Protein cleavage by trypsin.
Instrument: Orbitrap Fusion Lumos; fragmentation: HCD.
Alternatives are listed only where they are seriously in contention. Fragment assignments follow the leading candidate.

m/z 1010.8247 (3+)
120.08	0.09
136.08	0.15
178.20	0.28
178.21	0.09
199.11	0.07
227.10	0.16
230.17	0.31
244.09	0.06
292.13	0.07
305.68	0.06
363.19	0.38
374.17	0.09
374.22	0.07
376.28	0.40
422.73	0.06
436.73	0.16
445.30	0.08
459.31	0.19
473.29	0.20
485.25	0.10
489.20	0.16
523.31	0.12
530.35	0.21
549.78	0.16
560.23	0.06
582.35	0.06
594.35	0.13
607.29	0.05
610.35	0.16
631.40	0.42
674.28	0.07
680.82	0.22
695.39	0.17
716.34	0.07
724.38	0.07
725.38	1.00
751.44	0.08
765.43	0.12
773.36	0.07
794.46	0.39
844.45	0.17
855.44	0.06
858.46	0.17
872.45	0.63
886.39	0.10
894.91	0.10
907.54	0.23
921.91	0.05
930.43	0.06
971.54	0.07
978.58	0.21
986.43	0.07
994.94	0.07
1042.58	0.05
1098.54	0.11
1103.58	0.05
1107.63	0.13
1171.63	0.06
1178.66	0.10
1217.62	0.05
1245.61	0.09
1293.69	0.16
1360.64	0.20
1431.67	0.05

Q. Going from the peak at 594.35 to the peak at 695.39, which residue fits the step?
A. The separation is 101.04, consistent with threonine (T) at residue mass 101.05.

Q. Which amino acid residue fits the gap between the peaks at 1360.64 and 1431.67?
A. The step is 71.03; alanine (A) has residue mass 71.04 and matches it.

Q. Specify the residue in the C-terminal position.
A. K = lysine.

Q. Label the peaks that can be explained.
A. 376.28 y1, 523.31 y2, 594.35 y3, 695.39 y4, 858.46 y5, 971.54 y6, 1042.58 y7, 1171.63 y8, 374.22 b2, 473.29 b3, 610.35 b4, 305.68 b4++, 725.38 b5, 363.19 b5++, 872.45 b6, 436.73 b6++, 485.25 b7++, 1098.54 b8, 549.78 b8++, 1245.61 b9, 1360.64 b10, 680.82 b10++, 1431.67 b11, 716.34 b11++, 773.36 b12++, 894.91 b14++, 930.43 b15++, 994.94 b16++, 459.31 y2-CH4SO, 530.35 y3-CH4SO, 631.40 y4-CH4SO, 794.46 y5-CH4SO, 907.54 y6-CH4SO, 978.58 y7-CH4SO, 1107.63 y8-CH4SO, 1178.66 y9-CH4SO, 1293.69 y10-CH4SO, 886.39 b14-NH3++, 921.91 b15-NH3++, 986.43 b16-NH3++, 445.30 a3, 582.35 a4, 844.45 a6, 1217.62 a9, 199.11 int PE-CO, 227.10 int PE, 244.09 int QD, 374.17 int FPE, 489.20 int DFPE, 560.23 int PEFDA, 674.28 int PEFDAN, 120.08 F immonium, 136.08 Y immonium, 230.17 cleaved tag

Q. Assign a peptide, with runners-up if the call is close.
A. [+229.1629]-GSVHDFPEFDANQDAEALYTAM[+15.9949]K[+229.1629]
P(correct): 0.99

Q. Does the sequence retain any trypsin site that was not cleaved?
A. No, none.

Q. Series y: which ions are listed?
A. y1, y2, y3, y4, y5, y6, y7 and y8.

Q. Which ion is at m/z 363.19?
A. The peak at m/z 363.19 is the ion b5++, which here means the first 5 residues (GSVHD), charge 2+.